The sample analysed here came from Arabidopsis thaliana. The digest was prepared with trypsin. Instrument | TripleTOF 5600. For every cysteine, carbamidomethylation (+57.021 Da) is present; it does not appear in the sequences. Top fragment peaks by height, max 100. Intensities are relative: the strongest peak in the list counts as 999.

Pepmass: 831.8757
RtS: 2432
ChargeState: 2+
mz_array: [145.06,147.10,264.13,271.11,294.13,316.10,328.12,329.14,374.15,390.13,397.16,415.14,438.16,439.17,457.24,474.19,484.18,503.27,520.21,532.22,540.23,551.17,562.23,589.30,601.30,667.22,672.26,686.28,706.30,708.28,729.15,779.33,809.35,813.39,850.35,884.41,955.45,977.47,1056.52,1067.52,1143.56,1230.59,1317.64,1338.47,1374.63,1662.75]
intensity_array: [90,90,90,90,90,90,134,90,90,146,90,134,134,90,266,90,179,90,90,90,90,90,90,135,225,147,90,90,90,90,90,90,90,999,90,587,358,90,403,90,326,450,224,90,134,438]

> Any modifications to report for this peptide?
No.

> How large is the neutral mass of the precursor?
A neutral mass of 1661.737 Da follows from (m/z − 1.00728) × 2.

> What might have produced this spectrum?
1. GSGSGSSSTAAPDSGYFK [almost certain, 99%]

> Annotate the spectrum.
  145.06 b2
  328.12 b5-18
  457.24 y3
  520.21 b7
  601.30 y5
  708.28 b9
  779.33 b10
  813.39 y7
  850.35 b11
  884.41 y8
  955.45 y9
  1056.52 y10
  1143.56 y11
  1230.59 y12
  1374.63 y14
  1662.75 p